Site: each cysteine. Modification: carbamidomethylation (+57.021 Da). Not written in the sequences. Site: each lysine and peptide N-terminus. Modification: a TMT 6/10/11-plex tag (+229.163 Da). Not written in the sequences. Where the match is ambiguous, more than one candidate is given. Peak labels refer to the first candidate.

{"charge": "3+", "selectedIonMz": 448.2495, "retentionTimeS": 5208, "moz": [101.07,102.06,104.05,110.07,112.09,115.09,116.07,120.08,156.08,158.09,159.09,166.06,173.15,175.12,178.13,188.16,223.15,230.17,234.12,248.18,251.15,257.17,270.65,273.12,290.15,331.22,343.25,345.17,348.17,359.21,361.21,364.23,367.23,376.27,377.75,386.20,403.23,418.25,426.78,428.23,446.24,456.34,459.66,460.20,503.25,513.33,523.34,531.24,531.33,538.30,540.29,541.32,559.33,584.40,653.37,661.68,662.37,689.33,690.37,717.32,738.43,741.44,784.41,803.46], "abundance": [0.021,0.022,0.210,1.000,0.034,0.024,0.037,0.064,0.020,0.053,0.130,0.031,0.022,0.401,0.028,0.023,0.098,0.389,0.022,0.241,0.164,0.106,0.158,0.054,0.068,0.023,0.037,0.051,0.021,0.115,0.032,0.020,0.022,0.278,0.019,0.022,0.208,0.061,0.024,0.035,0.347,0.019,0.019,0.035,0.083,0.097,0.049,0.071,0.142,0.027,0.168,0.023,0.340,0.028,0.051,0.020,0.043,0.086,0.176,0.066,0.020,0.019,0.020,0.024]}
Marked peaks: immonium E at 102.06; immonium M at 104.05; immonium H at 110.07; immonium R-NH3 at 112.09; y1-NH3 at 158.09; y1 at 175.12; internal LH-CO at 223.15; whole tag at 230.17; internal LH at 251.15; y4^2+ at 270.65; y2-NH3 at 273.12; y2 at 290.15; a1 at 331.22; b1 at 359.21; internal LHL at 364.23; y3-NH3 at 386.20; y3 at 403.23; a2 at 418.25; b2-H2O at 428.23; b2 at 446.24; a3 at 531.33; y4 at 540.29; b3-H2O at 541.32; b3 at 559.33; y5 at 653.37; a4 at 662.37; b4 at 690.37; y6 at 784.41; b5 at 803.46
Suggested sequence: ESLMLHLDR 99%
PTMs: only the fixed ones
Explained intensity: 70%
Bond coverage: 8 of 8
From protein: Signal-induced proliferation-associated 1-like protein 1 (Sipa1l1, Q8C0T5)
Residues: 468-476

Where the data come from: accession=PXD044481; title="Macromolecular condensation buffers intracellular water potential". The material is from Mus musculus. Recorded for this sample: material: primary lung fibroblasts; tmt channels: control, hypoosmotic, hyperosmotic, low temperature, high temperature (duplicates) mixed in one run. The peptides result from digestion with trypsin. The instrument was Q Exactive, and the fragmentation method was HCD.